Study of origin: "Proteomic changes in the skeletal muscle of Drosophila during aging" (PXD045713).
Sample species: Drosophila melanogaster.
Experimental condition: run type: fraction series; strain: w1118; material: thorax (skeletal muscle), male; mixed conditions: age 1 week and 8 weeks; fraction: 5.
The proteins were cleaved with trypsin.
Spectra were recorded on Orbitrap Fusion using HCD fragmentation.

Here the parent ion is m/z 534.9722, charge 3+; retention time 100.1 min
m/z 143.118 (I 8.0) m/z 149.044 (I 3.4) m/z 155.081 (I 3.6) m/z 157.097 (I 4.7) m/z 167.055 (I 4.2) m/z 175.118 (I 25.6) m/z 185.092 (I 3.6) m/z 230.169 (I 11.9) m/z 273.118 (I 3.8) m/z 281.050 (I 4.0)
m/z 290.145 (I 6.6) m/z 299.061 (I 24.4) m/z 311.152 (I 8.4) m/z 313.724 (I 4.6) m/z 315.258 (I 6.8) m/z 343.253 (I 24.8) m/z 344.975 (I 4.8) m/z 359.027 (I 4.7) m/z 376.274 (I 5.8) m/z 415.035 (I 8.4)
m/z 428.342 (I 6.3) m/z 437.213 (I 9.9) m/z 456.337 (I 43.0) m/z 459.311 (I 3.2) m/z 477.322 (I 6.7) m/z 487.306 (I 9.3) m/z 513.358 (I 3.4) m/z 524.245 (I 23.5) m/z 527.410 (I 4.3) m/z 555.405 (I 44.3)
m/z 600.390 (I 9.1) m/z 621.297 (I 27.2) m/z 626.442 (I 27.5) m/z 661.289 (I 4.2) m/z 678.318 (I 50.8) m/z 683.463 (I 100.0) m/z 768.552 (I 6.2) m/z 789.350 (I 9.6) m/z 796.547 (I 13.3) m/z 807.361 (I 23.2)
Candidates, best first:
- [TMT6plex]-LIVAGLEGPSFDR: 0.99
Elemental formula: C70[13C]4H120N17[15N]O21
Calculated mass: 1601.8980 Da
Error: -2.0 ppm
Intensity explained: 83%
Precursor neutral mass: 1601.895 Da
Order taken from the database: none
Ion assignments: 155.08 -> int. GP | 157.10 -> int. PS-CO | 175.12 -> y1 | 185.09 -> int. PS | 230.17 -> whole tag | 273.12 -> y2-NH3 | 290.15 -> y2 | 311.15 -> y5++ | 315.26 -> a1 | 343.25 -> b1 | 428.34 -> a2 | 437.21 -> y3 | 456.34 -> b2 | 524.25 -> y4 | 527.41 -> a3 | 555.41 -> b3 | 621.30 -> y5 | 626.44 -> b4 | 661.29 -> y6-NH3 | 678.32 -> y6 | 683.46 -> b5 | 768.55 -> a6 | 789.35 -> y7-H2O | 796.55 -> b6 | 807.36 -> y7